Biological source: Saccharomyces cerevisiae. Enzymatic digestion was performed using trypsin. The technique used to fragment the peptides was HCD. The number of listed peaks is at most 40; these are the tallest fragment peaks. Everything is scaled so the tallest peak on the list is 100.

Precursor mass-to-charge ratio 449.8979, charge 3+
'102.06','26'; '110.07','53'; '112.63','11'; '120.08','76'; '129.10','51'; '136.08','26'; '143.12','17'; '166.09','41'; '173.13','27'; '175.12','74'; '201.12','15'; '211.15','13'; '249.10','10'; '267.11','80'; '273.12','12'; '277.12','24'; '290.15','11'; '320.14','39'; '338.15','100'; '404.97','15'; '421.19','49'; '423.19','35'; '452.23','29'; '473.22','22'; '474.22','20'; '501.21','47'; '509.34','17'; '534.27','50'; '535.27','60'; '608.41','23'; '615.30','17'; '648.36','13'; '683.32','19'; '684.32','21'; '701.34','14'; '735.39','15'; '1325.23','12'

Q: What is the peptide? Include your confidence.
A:
1) HEAYLSILMDR | 0.99

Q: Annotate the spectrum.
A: 338.15 is b(3) | 267.11 is b(2) | 175.12 is y(1) | 110.07 is H immonium | 534.27 is y(4) | 421.19 is y(3) | 501.21 is b(4) | 320.14 is b(3)-H2O | 173.13 is LS-CO internal | 102.06 is E immonium | 136.08 is Y immonium | 473.22 is a(4) | 683.32 is b(6)-H2O | 201.12 is LS internal | 701.34 is b(6) | 273.12 is y(2)-NH3 | 290.15 is y(2) | 249.10 is b(2)-H2O

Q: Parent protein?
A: Succinate--CoA ligase [ADP-forming] subunit beta, mitochondrial (LSC2, P53312), residues 143 to 153.